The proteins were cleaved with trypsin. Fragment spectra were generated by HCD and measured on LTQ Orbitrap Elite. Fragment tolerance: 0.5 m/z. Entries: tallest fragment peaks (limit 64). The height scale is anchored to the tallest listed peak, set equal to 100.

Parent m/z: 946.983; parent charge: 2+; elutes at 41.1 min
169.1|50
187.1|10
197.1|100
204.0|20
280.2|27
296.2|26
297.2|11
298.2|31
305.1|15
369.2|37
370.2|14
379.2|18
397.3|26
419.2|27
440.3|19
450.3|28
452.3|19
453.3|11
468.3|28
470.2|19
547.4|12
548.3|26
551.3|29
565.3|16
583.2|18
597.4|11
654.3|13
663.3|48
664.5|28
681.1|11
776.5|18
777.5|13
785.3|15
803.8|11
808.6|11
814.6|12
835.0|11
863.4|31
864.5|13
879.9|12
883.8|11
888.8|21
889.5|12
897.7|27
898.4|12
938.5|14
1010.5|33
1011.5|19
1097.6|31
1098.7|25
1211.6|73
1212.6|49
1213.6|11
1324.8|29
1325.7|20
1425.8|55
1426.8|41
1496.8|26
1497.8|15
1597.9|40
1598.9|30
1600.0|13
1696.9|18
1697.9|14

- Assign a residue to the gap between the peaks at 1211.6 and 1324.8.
  gap=113.2; residue=leucine or isoleucine (L/I); residue mass=113.1

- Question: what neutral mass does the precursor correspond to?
  Using (m/z − 1.00728) × 2, the mass is 1891.951 Da.

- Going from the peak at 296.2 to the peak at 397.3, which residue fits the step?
  It works out to 101.1, which fits threonine (T) (residue mass 101.0).

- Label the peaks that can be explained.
  204.0 y2 | 305.1 y3 | 419.2 y4 | 548.3 y5 | 663.3 y6 | 776.5 y7 | 863.4 y8 | 1010.5 y9 | 1097.6 y10 | 1211.6 y11 | 1324.8 y12 | 1425.8 y13 | 1496.8 y14 | 1597.9 y15 | 1696.9 y16 | 897.7 y17^2+ | 197.1 b2 | 296.2 b3 | 397.3 b4 | 468.3 b5 | 187.1 y2-NH3 | 597.4 y11-H2O^2+ | 379.2 b4-H2O | 450.3 b5-H2O | 551.3 b6-H2O | 169.1 a2 | 440.3 a5 | 864.5 y8 M+1 | 1011.5 y9 M+1 | 1098.7 y10 M+1 | 1212.6 y11 M+1 | 1325.7 y12 M+1 | 1426.8 y13 M+1 | 1497.8 y14 M+1 | 1598.9 y15 M+1 | 1697.9 y16 M+1

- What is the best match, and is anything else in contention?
  VPVTATLNSFSIDENTGK [very strong, 99%]

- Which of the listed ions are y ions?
  y2, y3, y4, y5, y6, y7, y8, y9, y10, y11, y12, y13, y14, y15, y16 and y17.

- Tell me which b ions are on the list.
  b2, b3, b4 and b5.

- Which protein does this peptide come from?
  Basal-body rod modification protein FlgD (Ccel_2044, B8I3P7, Ruminiclostridium cellulolyticum), residues 247 to 264.